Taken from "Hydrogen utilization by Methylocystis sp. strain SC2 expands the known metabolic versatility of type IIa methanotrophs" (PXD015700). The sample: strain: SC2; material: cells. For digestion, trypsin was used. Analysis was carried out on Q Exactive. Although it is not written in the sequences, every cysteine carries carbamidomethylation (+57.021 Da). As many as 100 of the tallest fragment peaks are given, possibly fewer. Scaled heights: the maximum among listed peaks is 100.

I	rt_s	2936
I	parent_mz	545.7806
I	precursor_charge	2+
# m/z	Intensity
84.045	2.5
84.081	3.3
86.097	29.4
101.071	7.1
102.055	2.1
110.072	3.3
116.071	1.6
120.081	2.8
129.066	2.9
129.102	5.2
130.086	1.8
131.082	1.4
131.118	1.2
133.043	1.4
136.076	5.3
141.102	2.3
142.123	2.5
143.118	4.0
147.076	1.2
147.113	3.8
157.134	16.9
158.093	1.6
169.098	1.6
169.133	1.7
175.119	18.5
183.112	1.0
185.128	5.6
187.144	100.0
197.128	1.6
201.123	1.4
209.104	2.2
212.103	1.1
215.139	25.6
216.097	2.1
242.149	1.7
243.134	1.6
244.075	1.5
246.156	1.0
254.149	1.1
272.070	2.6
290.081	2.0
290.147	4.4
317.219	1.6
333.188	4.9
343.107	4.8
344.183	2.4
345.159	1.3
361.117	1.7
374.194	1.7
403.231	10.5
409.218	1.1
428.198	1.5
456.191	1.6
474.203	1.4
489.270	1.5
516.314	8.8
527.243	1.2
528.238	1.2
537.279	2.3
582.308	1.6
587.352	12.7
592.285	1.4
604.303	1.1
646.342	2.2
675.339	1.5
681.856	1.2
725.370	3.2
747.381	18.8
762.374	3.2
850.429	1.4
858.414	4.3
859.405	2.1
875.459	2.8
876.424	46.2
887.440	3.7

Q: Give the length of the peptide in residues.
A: The peptide has 9 residues.

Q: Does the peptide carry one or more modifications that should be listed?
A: No modification to report.

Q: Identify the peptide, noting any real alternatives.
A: TIECAIIDR - secure, 99%

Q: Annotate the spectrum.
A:
- 84.045: imm. E-18
- 86.097: imm. L/I
- 102.055: imm. E
- 133.043: imm. C(cam)
- 157.134: internal-AI-28
- 158.093: y1-17
- 175.119: y1
- 185.128: internal-AI
- 187.144: a2
- 197.128: b2-18
- 215.139: b2
- 243.134: internal-IE
- 272.070: internal-EC-18
- 290.081: internal-EC
- 290.147: y2
- 343.107: internal-ECA-18
- 344.183: b3
- 345.159: internal-CAI
- 361.117: internal-ECA
- 374.194: y6^2+
- 403.231: y3
- 474.203: internal-IECA
- 516.314: y4
- 587.352: y5
- 747.381: y6
- 858.414: y7-18
- 859.405: y7-17
- 876.424: y7

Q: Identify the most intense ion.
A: The peak at m/z 187.144 is assigned to a2, which represents the first 2 residues (TI), charge 1+, minus CO.

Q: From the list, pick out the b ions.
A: b2 and b3.

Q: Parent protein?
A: Glutamate synthase subunit beta (F7D13_15570, A0ABX6EP71, Methylocystis rosea), residues 118 to 126 (not unique: other genes encoding it, 1).